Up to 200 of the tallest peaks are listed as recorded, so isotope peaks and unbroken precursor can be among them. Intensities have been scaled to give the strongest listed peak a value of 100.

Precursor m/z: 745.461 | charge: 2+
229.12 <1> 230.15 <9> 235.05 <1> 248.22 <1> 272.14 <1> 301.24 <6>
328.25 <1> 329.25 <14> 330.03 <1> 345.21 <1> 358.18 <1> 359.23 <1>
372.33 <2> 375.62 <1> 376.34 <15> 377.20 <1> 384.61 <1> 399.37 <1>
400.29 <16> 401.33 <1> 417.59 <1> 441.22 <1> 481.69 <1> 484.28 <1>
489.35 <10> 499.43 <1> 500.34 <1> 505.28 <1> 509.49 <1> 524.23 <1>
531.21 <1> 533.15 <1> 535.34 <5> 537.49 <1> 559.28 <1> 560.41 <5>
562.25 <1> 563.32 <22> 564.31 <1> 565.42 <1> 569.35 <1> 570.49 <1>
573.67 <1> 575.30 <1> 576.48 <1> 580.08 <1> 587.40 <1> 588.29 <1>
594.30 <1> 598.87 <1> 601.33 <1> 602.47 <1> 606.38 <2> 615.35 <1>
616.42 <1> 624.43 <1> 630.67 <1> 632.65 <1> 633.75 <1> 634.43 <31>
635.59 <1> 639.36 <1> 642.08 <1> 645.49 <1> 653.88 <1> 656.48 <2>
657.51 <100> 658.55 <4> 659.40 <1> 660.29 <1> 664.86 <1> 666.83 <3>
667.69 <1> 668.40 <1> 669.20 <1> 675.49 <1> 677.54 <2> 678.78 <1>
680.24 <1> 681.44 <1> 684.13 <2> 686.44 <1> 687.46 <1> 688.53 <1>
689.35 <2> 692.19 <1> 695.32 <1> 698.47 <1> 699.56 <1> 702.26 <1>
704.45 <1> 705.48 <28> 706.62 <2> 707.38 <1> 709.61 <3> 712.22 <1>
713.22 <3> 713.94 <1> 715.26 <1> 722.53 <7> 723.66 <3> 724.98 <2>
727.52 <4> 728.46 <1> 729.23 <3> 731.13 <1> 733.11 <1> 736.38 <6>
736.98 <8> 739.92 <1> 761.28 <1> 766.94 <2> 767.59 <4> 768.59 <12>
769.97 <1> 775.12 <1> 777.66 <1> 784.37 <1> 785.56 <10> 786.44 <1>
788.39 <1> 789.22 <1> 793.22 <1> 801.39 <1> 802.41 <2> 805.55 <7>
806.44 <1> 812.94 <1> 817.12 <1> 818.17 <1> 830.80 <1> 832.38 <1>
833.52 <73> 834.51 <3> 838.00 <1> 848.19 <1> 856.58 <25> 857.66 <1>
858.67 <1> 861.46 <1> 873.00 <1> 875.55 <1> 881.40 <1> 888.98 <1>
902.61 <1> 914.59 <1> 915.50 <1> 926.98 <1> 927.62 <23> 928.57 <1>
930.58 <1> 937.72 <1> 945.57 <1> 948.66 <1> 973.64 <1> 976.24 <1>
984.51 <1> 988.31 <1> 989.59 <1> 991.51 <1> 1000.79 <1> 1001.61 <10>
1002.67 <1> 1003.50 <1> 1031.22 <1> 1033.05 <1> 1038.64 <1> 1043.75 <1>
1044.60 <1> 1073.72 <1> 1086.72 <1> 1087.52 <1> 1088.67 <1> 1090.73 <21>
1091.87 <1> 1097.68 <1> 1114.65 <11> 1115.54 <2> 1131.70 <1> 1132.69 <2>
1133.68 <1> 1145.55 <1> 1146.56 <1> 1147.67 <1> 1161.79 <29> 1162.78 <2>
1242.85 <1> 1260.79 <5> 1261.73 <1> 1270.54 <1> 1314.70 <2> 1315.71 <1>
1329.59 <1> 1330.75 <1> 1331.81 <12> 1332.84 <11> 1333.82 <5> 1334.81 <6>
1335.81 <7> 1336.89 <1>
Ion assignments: 376.34 y1 +K[TMT6plex], 489.35 y2 +L, 560.41 y3 +A, 657.51 y4 +P, 785.56 y5 +Q, 856.58 y6 +A, 927.62 y7 +A, 1090.73 y8 +Y, 1161.79 y9 +A, 329.25 b1 +[TMT6plex]-V, 400.29 b2 +A, 563.32 b3 +Y, 634.43 b4 +A, 705.48 b5 +A, 833.52 b6 +Q, 1001.61 b8 +PA, 1114.65 b9 +L, 767.59 y5-H2O, 768.59 y5-NH3, 301.24 a1, 535.34 a3, 606.38 a4, 677.54 a5, 805.55 a6, 377.20 y1 M+1, 401.33 b2 M+1, 564.31 b3 M+1, 635.59 b4 M+1, 658.55 y4 M+1, 706.62 b5 M+1, 786.44 y5 M+1, 834.51 b6 M+1, 857.66 y6 M+1, 928.57 y7 M+1, 1002.67 b8 M+1, 1091.87 y8 M+1, 1115.54 b9 M+1, 1162.78 y9 M+1
Likeliest peptide: [TMT6plex]-VAYAAQPALK[TMT6plex]
Certainty: 99%
Formula: C64[13C]8H118N14[15N]2O17

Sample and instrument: organism=Homo sapiens. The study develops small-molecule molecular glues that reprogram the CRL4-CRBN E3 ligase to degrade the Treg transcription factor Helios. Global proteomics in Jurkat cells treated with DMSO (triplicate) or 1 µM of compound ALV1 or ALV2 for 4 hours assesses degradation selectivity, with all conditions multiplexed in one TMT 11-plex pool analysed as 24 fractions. The sample: run type: fraction series; strain: Jurkat; material: cells; health: T-cell acute lymphoblastic leukemia cell line; time: 4 hours; tmt channels: vehicle (DMSO) x3, ALV1 1 µM, ALV2 1 µM; fraction: 22. Digestion of the proteins employed trypsin. The mass spectrometer used was Orbitrap Fusion Lumos, with CID as the fragmentation method. Fragment masses are of low resolution, good to about 0.5 m/z.